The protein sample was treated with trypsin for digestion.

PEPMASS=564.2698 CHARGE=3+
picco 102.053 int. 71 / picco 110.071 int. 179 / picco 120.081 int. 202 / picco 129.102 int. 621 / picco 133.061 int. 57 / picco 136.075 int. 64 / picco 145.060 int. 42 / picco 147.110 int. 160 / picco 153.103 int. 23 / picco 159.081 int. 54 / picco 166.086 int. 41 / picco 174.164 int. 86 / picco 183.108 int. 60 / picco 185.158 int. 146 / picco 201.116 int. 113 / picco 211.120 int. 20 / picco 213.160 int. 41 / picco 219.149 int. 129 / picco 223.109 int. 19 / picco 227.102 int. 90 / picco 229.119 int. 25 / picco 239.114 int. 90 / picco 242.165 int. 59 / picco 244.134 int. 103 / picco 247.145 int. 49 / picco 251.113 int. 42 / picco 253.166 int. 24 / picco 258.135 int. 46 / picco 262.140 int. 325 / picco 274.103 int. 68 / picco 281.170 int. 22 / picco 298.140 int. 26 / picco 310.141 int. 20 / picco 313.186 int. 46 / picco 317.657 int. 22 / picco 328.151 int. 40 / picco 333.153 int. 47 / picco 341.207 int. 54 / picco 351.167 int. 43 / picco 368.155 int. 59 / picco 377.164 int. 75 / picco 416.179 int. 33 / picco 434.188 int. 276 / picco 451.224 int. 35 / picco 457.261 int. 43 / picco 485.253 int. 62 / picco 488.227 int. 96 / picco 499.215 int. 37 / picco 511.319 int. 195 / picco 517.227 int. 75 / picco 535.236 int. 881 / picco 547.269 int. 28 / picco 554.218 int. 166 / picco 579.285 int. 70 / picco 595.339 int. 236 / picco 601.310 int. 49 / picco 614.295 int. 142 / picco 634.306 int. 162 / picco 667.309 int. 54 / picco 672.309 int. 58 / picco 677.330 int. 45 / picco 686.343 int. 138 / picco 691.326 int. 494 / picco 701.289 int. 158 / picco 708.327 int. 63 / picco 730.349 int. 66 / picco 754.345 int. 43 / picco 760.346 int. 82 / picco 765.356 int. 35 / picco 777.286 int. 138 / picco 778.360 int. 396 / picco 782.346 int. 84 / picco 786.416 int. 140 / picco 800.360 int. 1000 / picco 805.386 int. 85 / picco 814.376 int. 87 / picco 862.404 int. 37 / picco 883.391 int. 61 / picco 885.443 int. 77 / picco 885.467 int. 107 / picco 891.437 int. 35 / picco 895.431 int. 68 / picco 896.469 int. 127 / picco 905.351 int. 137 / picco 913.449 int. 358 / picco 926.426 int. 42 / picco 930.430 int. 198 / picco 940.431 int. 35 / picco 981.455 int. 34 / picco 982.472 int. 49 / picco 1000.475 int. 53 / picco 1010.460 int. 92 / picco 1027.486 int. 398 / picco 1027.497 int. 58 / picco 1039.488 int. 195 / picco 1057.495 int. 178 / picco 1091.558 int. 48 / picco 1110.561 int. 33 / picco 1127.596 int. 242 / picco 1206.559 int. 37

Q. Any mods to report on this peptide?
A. Yes: deamidation on N15.

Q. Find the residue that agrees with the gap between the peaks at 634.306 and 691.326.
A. The spacing comes out at 57.020. That corresponds to glycine (G), residue mass 57.021.

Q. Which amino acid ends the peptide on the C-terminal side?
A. Lysine, symbol K.

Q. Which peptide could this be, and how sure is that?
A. VFTHEADLSGVTGDN(deam)K
Confidence: 99%

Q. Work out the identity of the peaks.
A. Imm-H (110.071), Imm-F (120.081), y1-H2O (129.102), int. SG (145.060), int. TH-CO (211.120), a2 (219.149), int. DL (229.119), int. TH (239.114), b2 (247.145), y2 (262.140), int. TGD (274.103), y6 2+ (317.657), int. THE (368.155), y3 (377.164), y4-H2O (416.179), y4 (434.188), b4 (485.253), y5-H2O (517.227), y5 (535.236), b5 (614.295), y6 (634.306), y13 2+ (672.309), y7 (691.326), y8-H2O (760.346), y8 (778.360), b7-H2O (782.346), b7 (800.360), a8 (885.443), y9 (891.437), b8-H2O (895.431), b8 (913.449), b9-H2O (982.472), b9 (1000.475), b10-H2O (1039.488), b10 (1057.495), y12 (1206.559)

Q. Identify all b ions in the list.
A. b2, b4, b5, b7, b8, b9 and b10.

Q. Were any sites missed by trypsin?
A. Missed cleavages: none.

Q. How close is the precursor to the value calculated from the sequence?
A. That is an error of +1.8 ppm, since the calculated m/z is 564.2688.